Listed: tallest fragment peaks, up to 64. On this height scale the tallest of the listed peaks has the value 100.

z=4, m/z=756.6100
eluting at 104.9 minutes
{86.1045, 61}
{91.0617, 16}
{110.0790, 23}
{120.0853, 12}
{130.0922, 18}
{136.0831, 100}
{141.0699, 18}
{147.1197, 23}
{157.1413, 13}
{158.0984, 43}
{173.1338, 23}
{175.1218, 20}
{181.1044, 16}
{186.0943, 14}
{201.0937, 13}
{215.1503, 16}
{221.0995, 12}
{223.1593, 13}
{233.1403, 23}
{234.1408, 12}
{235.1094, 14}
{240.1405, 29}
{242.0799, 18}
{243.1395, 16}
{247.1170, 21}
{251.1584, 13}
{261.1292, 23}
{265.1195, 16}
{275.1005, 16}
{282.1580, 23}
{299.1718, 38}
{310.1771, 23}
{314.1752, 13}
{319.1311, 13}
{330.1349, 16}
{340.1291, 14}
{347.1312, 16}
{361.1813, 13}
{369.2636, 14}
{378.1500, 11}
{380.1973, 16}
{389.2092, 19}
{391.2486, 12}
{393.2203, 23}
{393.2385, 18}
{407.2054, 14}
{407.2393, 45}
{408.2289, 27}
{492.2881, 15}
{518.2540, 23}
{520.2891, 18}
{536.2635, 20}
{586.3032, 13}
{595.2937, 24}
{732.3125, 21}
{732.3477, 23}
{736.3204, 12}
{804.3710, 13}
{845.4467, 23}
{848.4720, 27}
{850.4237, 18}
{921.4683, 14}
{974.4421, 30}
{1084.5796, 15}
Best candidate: LPAHTLSQSYSLEYGSDSIEIHSDAFR, probability 0.90
Mods: none | Calculated mass: 3022.4308 Da | Precursor mass error: -6.6 ppm | Matched intensity: 17% | Cleavages seen: 8 of 26 | Order taken from the database: L1-T5, L6-Q8, S9-I19, S23-D24, A25-F26
Matched peaks:
m/z 158.0984: y1-NH3
m/z 974.4421: y8
m/z 848.4720: b8
m/z 595.2937: y5
m/z 393.2203: y3
m/z 732.3477: y6
m/z 845.4467: y7
m/z 175.1218: y1
m/z 520.2891: b5

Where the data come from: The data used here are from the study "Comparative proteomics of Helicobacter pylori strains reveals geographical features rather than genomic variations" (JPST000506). Recorded for this sample: organism: Helicobacter pylori. Digestion enzyme: trypsin.